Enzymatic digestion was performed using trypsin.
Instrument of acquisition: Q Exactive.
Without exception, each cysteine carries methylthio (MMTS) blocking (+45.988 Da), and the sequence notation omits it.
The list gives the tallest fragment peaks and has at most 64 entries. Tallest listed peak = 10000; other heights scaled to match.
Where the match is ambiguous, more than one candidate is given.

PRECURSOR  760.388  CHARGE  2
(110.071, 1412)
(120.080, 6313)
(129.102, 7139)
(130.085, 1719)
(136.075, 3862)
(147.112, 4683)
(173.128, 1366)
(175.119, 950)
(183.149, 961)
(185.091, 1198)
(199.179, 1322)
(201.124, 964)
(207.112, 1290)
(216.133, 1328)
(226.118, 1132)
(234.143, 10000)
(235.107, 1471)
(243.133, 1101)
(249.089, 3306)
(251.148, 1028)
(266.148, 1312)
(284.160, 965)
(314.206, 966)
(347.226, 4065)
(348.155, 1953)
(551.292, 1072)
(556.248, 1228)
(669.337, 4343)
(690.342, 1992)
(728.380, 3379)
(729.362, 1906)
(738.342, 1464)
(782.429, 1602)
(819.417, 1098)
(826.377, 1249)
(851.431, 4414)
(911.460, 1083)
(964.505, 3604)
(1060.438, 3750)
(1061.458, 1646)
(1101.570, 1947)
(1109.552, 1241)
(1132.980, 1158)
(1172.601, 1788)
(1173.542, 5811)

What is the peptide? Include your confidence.
1. M[+15.9949]TVAHLIECLLSK, almost certain

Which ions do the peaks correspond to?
{"y2": 234.143, "y1-H2O": 129.102, "b10": 1173.542, "y1": 147.112, "y7": 851.431, "b6": 669.337, "y3": 347.226, "b9": 1060.438, "y8": 964.505, "precursor-CH4SO^2+": 728.380, "b2": 249.089, "b3": 348.155, "y9": 1101.570, "y10": 1172.601, "y1-NH3": 130.085, "b7": 782.429, "y6": 738.342, "immonium H": 110.071, "TV-CO internal": 173.128, "y2-H2O": 216.133, "b5": 556.248, "b2-CH4SO": 185.091, "IE internal": 243.133, "b8": 911.460, "y9^2+": 551.292, "HL internal": 251.148, "LLS internal": 314.206, "b3-CH4SO": 284.160, "TV internal": 201.124}

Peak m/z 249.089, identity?
m/z 249.089 is b2: the first 2 residues (MT), charge 1+.

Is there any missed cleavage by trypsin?
No missed sites.

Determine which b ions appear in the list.
b2, b3, b5, b6, b7, b8, b9 and b10.

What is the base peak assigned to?
The peak at m/z 234.143 is y2: the last 2 residues (SK), charge 1+.